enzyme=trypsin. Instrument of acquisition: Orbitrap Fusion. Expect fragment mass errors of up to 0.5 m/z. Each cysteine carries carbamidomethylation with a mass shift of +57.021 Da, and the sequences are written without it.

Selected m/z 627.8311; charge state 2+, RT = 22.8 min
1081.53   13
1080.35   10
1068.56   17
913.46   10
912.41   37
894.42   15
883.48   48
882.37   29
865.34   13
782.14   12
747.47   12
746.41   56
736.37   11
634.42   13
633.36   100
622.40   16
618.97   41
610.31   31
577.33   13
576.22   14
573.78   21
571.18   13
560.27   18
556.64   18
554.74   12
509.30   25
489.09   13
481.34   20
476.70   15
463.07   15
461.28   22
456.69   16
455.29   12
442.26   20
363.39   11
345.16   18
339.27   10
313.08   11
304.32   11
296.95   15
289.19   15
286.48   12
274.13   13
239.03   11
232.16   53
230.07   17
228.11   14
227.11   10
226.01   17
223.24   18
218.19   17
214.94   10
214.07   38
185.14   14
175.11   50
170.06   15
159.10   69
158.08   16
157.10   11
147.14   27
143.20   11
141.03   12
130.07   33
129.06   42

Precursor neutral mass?
1253.648 Da [(m/z − 1.00728) × 2].

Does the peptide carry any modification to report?
Modifications to report: none.

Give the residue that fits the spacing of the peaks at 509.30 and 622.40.
Observed 113.10, residue mass 113.08, matched to leucine or isoleucine (L/I).

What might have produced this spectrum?
1. GSVQHLGSTVGGR	confident, 99%

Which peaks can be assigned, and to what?
157.10 is y1-H2O | 158.08 is y1-NH3 | 175.11 is y1 | 214.07 is y2-H2O | 232.16 is y2 | 289.19 is y3 | 442.26 is y9++ | 481.34 is a5 | 509.30 is b5 | 576.22 is y6 | 618.97 is precursor-H2O++ | 622.40 is b6 | 633.36 is y7 | 634.42 is y7 13C | 746.41 is y8 | 747.47 is y8 13C | 883.48 is y9

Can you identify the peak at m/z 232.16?
The signal at m/z 232.16 corresponds to y2, namely the last 2 residues (GR), charge 1+.

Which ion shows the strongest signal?
m/z 633.36 = y7; the last 7 residues (GSTVGGR), charge 1+.